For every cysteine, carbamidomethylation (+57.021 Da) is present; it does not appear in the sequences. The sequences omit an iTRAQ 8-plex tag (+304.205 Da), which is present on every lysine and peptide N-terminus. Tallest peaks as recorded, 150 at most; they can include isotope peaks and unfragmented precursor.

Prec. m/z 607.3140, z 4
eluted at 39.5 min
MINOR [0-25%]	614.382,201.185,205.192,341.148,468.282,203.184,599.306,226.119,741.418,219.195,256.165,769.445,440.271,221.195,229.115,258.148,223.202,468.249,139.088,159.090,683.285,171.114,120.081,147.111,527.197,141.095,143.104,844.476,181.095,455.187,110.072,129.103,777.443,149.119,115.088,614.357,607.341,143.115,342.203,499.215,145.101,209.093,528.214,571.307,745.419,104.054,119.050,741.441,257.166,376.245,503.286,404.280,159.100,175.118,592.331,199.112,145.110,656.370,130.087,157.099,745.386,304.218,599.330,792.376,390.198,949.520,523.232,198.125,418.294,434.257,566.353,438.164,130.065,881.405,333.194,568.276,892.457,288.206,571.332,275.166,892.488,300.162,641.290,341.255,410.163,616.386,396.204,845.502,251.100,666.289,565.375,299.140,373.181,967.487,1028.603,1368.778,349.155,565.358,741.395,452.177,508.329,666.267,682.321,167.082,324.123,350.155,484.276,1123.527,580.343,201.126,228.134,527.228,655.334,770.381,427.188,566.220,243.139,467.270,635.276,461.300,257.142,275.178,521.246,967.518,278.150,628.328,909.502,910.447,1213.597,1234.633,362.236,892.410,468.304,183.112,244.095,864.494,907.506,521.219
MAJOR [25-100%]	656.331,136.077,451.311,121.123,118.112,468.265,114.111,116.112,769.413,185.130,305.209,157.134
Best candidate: YMGLPTPQDNLDYYK (almost certain)
Mods: only the fixed ones | Elemental formula: C97[13C]14H168N24[15N]2O32S | Calculated monoisotopic mass: 2425.2449 Da | Matched intensity: 42% | Backbone bonds with an ion: 11 of 14 | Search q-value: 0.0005 | From protein: Dipeptidyl peptidase 4 (DPP4, Q9N2I7) | Location: 669-683 | Observed mass: 2425.227 Da | Order taken from the database: P5-T6, P7-Q8, D9-N10
Fragment annotation: 104.054 -> imm M, 114.111 -> reporter ion, 116.112 -> reporter ion, 118.112 -> reporter ion, 121.123 -> reporter ion, 136.077 -> imm Y, 305.209 -> intact tag, 440.271 -> a1+, 451.311 -> y1+, 468.282 -> b1+, 503.286 -> y5++, 571.332 -> a2+, 599.306 -> b2+, 614.382 -> y2+, 628.328 -> a3+, 656.331 -> b3+, 741.418 -> a4+, 769.413 -> b4+, 777.443 -> y3+, 892.457 -> y4+, 949.520 -> b6-H2O+, 967.518 -> b6+, 1234.633 -> y7+

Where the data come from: Material from Felis catus was analysed. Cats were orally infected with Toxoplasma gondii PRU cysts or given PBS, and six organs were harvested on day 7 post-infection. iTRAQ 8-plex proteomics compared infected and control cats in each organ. The sample: time: 7 days post-infection. Peptides were produced with trypsin as the protease. Source instrument: TripleTOF 5600.